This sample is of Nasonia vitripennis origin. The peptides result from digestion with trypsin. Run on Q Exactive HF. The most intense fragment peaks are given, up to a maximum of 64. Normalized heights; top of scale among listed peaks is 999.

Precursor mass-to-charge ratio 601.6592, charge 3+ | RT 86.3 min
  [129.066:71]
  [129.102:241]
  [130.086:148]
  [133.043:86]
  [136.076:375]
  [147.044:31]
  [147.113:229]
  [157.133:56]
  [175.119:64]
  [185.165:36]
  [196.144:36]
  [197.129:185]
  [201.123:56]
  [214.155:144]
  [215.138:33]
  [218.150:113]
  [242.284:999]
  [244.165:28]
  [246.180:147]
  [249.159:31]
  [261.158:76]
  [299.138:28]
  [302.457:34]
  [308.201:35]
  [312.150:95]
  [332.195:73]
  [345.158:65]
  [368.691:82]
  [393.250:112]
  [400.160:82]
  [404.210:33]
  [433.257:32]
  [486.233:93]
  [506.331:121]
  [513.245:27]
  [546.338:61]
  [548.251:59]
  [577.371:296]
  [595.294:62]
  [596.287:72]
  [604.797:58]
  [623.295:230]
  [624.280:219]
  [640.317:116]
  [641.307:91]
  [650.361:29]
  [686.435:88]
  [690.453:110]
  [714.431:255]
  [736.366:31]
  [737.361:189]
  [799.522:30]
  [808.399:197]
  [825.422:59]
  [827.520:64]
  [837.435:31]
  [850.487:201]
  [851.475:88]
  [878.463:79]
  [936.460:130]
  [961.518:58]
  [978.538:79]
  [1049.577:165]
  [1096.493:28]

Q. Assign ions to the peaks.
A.
y5+ 577.371
y1-H2O+ 129.102
b5-H2O+ 623.295
y1+ 147.113
b5-NH3+ 624.280
y7+ 850.487
b7-NH3+ 808.399
b6-NH3+ 737.361
y3++ 197.129
y9+ 1049.577
y1-NH3+ 130.086
y2+ 246.180
a2+ 214.155
b8-NH3+ 936.460
y4+ 506.331
b11-H2O++ 640.317
y3+ 393.250
y6+ 690.453
b5-H2O++ 312.150
b4-H2O+ 486.233
b5+ 641.307
C(cam) immonium 133.043
b6-H2O++ 368.691
FDH internal 400.160
y8+ 978.538
LF internal 261.158
ALF internal 332.195
C[Carbamidomethyl]LA internal 345.158
b7+ 825.422
b9-H2O++ 548.251
b10-H2O++ 604.797
y8-NH3+ 961.518
b7-H2O++ 404.210
b6-H2O+ 736.366
y11++ 650.361
b9-NH3+ 1096.493
LFDH internal 513.245

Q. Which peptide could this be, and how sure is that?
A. QLFDHIAQC[Carbamidomethyl]LALFVK
Reliability: 99%